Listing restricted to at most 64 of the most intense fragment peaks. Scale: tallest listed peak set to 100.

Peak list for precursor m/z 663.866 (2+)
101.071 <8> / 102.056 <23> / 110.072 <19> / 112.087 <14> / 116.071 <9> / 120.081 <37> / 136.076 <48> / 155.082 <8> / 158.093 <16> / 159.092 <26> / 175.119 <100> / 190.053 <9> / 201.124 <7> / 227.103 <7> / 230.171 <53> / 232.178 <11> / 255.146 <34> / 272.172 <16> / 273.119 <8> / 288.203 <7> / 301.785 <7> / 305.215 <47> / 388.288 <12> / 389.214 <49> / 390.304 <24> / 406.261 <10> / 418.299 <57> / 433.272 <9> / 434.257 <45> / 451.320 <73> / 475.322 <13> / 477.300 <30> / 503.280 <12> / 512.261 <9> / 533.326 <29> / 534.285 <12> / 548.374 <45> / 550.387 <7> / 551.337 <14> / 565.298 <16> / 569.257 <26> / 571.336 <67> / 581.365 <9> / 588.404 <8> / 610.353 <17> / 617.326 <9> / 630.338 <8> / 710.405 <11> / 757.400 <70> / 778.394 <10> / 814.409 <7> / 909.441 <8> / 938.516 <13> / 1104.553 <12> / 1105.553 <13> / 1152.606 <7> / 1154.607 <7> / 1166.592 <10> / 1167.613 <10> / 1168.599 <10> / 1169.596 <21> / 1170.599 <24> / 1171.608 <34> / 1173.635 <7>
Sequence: [TMTpro]-LYELDVDR, 0.90
PTMs: a TMTpro tag on the N-terminus; Chemical formula: C53[13C]7H96N12[15N]2O19; Share of listed intensity explained: 31%; Precursor neutral mass: 1325.717 Da
Fragment annotation: 102.06 [immonium E], 112.09 [immonium R-NH3], 136.08 [immonium Y], 158.09 [y1-NH3], 175.12 [y1], 273.12 [y2-NH3], 305.22 [intact tag], 389.21 [y3], 390.30 [a1], 418.30 [b1], 581.37 [b2], 617.33 [y5], 710.41 [b3], 938.52 [b5], 1152.61 [b7]

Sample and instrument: Organism: Arabidopsis thaliana. Sample details: material: seedlings; medium: MS solid medium. The digestion used trypsin. Fragmentation by HCD; spectra measured on Q Exactive HF.